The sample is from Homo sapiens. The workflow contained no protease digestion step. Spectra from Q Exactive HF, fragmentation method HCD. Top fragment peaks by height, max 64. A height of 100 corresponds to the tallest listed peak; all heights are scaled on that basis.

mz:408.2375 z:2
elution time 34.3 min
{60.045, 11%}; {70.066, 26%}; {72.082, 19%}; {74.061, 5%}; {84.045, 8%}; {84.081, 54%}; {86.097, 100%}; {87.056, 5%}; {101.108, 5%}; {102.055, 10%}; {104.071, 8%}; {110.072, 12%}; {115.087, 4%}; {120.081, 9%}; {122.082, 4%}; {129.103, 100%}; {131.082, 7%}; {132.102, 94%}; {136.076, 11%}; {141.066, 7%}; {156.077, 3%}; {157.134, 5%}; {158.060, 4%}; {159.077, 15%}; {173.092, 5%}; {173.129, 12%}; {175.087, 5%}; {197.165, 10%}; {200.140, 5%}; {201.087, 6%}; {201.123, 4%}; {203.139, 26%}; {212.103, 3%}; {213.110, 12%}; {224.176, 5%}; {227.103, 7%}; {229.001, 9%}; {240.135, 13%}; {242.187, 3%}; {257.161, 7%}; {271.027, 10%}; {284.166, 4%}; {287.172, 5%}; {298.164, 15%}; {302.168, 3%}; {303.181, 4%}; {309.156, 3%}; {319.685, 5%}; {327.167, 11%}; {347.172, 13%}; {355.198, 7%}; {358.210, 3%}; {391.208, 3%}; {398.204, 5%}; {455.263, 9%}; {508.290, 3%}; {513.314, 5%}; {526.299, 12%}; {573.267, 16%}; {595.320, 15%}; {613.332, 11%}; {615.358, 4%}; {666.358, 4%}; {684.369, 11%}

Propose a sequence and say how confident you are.
KASPAASAL, probability 99%

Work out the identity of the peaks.
132.102: y1, 203.139: y2, 200.140: b2, 287.172: b3, 455.263: b5, 526.299: b6, 613.332: b7, 684.369: b8, 508.290: b6-H2O, 595.320: b7-H2O, 298.164: b7-H2O++, 666.358: b8-H2O, 101.108: a1, 131.082: int. AS-CO, 141.066: int. AS-H2O, 159.077: int. AS, 240.135: int. PAA, 327.167: int. ASPA, 398.204: int. PAASA, 60.045: imm. S, 70.066: imm. P, 84.081: imm. K-NH3, 86.097: imm. L/I